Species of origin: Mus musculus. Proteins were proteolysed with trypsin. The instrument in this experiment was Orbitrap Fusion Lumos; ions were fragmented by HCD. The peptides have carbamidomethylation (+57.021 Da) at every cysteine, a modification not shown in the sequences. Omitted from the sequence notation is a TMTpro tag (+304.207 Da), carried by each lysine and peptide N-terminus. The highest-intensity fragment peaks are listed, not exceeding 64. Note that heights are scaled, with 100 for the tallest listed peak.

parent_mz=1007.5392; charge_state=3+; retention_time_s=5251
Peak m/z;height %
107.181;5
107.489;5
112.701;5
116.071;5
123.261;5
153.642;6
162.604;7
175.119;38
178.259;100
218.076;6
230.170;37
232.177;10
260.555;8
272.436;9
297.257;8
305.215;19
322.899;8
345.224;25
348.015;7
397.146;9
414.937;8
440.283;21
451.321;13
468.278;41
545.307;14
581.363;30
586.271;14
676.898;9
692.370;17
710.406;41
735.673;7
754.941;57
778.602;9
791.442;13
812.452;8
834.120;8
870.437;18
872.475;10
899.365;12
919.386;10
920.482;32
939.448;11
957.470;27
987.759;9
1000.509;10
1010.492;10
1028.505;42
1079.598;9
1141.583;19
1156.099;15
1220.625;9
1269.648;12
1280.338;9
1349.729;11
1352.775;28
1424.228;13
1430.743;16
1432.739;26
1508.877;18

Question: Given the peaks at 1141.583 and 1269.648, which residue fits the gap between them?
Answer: Observed 128.065, residue mass 128.059, matched to glutamine (Q).

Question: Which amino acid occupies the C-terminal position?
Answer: R = arginine.

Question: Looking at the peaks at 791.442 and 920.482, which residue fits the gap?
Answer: gap=129.040; residue=glutamate (E); residue mass=129.043

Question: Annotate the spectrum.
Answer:
175.12 y1
345.22 y3
545.31 y5
692.37 y6
791.44 y7
920.48 y8
1352.78 y9
676.90 y9++
1508.88 y11
754.94 y11++
812.45 y12++
1156.10 y18++
1220.63 y19++
468.28 b1
581.36 b2
710.41 b3
870.44 b4
957.47 b5
1028.51 b6
1141.58 b7
1269.65 b8
939.45 b5-H2O
1010.49 b6-H2O
440.28 a1
1000.51 a6
305.22 intact tag

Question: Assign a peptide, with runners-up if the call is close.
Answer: YLECSALQQDGVKEVFAEAVR, almost certain, 99%

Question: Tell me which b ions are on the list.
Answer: b1, b2, b3, b4, b5, b6, b7 and b8.

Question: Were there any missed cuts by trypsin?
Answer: 1 altogether: after K13.

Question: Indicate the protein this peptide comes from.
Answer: Rho-related GTP-binding protein RhoG (Rhog, P84096), residues 154 to 174.